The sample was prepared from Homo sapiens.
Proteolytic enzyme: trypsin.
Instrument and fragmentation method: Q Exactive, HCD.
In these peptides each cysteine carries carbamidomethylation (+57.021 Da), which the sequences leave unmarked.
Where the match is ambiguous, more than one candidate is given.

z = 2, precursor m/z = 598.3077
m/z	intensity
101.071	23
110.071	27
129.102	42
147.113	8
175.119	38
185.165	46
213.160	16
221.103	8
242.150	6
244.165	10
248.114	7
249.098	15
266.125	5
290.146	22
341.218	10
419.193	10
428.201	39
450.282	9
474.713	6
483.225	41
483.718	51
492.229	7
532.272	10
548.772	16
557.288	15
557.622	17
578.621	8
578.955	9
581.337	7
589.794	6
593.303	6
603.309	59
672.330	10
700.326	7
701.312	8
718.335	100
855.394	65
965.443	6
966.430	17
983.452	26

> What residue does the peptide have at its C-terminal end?
Arginine, R.

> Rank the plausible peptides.
VIQHN(deam)ALEDR, 0.99

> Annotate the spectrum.
- immonium Q, 101.071
- immonium H, 110.071
- y1, 175.119
- a2, 185.165
- b2, 213.160
- int. IQ, 242.150
- int. QH, 266.125
- y2, 290.146
- b3, 341.218
- y7 2+, 428.201
- y8-H2O 2+, 483.225
- y8-NH3 2+, 483.718
- y8 2+, 492.229
- y4, 532.272
- y9 2+, 548.772
- precursor-NH3 2+, 589.794
- b5, 593.303
- y5, 603.309
- y6-H2O, 700.326
- y6-NH3, 701.312
- y6, 718.335
- y7, 855.394
- y8-H2O, 965.443
- y8-NH3, 966.430
- y8, 983.452

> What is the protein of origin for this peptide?
Dynamin-like GTPase OPA1, mitochondrial (OPA1, O60313), residues 724 to 733.

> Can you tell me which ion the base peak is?
You are looking at y6 at m/z 718.335, which corresponds to the last 6 residues (NALEDR), charge 1+.

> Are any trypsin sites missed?
No missed cleavages.

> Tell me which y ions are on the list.
y1, y2, y4, y5, y6, y7, y8 and y9.